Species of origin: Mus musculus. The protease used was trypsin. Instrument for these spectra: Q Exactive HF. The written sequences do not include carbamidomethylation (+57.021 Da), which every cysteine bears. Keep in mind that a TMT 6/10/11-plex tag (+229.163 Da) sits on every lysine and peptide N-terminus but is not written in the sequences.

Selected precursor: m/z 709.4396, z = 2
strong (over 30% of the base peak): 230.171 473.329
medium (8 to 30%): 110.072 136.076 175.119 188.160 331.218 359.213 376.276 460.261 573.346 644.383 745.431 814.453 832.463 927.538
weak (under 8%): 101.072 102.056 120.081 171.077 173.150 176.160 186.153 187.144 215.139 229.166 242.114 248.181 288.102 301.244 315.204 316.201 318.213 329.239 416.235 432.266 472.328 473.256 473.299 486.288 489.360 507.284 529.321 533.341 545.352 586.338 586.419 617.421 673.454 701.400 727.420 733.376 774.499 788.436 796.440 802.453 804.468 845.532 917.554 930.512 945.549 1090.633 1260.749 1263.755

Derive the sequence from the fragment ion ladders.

From precursor m/z 709.4396 and charge 2+, the neutral mass comes to 1416.865 Da.

Reading the y ions from the C-terminus, with water plus a proton (19.018) as the start:
y1 376.276: +357.258 = K(+229.16)
y2 473.329: +97.053 = P
y3 586.419: +113.090 = L/I
y5 774.499: +188.080 = a gap, perhaps G + M, or S + T
y6 845.532: +71.033 = A
Final y -> MH+: 572.34 = unidentified residues

Start at 1.007 (a proton) and follow the b series from the N-terminus:
b1 359.213: +358.206 = E with the terminal +229.16
b2 460.261: +101.048 = T
b3 573.346: +113.085 = L/I
b4 644.383: +71.037 = A
b5 745.431: +101.048 = T
b6 832.463: +87.032 = S
b7 945.549: +113.086 = L/I
Subtract the last b ion from the whole peptide (MH+, less water): 454.31 = a gap, perhaps K(+229.16) + P

This spectrum was matched to ETLATSIPK, which has a computed mass of 1416.859 Da. The ladders do not distinguish L from I.

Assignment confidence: 99%
Fragment assignments: immonium E 102.056 | TL-CO internal 187.144 | TL internal 215.139 | intact tag 230.171 | a1 331.218 | b1 359.213 | y1 376.276 | a2 432.266 | b2 460.261 | y2 473.329 | a3 545.352 | b3 573.346 | y3 586.419 | b4 644.383 | b5-H2O 727.420 | b5 745.431 | y5 774.499 | a6 804.468 | b6-H2O 814.453 | b6 832.463 | y6 845.532 | a7 917.554 | b7-H2O 927.538 | b7 945.549